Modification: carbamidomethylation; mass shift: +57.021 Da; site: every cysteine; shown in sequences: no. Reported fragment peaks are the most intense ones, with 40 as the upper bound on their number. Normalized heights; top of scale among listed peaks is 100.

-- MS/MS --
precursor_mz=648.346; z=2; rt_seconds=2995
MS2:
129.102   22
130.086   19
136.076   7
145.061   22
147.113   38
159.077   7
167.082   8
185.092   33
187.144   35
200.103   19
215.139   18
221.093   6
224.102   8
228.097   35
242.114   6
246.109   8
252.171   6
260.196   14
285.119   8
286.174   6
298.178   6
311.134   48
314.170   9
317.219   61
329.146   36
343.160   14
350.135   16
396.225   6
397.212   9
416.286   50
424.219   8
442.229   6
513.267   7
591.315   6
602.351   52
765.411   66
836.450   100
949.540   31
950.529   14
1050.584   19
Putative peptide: SGTTLAYGEVGLK (very strong)
Mods: none; Bonds covered: 10 of 12; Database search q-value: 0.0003; Observed mass: 1294.677 Da; Order not fixed by the main ion series: S1-G2, G8-E9
Peak assignments: 147.113 -> y(1), 260.196 -> y(2), 317.219 -> y(3), 416.286 -> y(4), 602.351 -> y(6), 765.411 -> y(7), 836.450 -> y(8), 949.540 -> y(9), 1050.584 -> y(10), 145.061 -> b(2), 246.109 -> b(3), 129.102 -> y(1)-H2O, 130.086 -> y(1)-NH3, 228.097 -> b(3)-H2O, 329.146 -> b(4)-H2O, 442.229 -> b(5)-H2O, 513.267 -> b(6)-H2O, 159.077 -> int(GT), 187.144 -> int(TL-CO), 215.139 -> int(TL), 221.093 -> int(YG), 286.174 -> int(TLA), 343.160 -> int(GEVG), 350.135 -> int(YGE), 136.076 -> immonium Y

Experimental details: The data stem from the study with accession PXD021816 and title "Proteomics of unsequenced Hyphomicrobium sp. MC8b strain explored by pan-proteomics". Taxon: Hyphomicrobium sp. MC8b. The enzyme used for digestion was trypsin. For these measurements the instrument was Q Exactive HF.